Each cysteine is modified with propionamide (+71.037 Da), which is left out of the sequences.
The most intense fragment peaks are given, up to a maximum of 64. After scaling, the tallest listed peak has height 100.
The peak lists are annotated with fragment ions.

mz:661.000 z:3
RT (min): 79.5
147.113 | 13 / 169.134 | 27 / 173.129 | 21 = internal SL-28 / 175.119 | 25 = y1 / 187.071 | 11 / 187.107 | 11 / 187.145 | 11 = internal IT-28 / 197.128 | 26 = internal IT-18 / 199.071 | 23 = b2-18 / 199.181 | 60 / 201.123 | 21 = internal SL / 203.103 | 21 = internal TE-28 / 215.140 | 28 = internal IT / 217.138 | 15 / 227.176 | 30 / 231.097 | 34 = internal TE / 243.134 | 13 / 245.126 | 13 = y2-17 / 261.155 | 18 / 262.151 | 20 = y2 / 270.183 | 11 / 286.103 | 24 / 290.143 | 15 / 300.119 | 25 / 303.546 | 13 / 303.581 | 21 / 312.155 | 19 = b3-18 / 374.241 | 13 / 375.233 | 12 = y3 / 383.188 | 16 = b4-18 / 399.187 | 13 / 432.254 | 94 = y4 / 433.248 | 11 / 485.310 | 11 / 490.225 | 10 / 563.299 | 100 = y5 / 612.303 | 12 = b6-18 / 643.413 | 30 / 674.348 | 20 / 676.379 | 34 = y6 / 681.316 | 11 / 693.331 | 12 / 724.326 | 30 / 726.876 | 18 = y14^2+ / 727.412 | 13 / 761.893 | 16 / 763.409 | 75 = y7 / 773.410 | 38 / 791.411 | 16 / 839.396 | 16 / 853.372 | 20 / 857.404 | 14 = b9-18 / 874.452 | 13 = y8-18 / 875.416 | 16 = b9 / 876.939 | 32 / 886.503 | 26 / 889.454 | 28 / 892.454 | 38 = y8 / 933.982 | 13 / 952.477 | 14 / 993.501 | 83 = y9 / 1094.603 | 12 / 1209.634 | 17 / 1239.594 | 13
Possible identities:
1. ESLAQTSSAITESLMGISR - 0.99
PTMs: none
Calculated monoisotopic mass: 1979.9834 Da
Explained intensity: 52%
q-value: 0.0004
Protein match: BCL2 interacting protein 1 (BNIP1, A0ABI0NZA1)

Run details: This one is from Bos taurus. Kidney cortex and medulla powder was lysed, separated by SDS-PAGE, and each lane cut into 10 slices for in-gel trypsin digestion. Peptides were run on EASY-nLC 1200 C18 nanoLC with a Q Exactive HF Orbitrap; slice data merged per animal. Sample details: strain: German Holstein; material: kidney cortex and medulla; medium: total mixed ration, 15% crude protein. Protease used: trypsin. The data come from Q Exactive HF.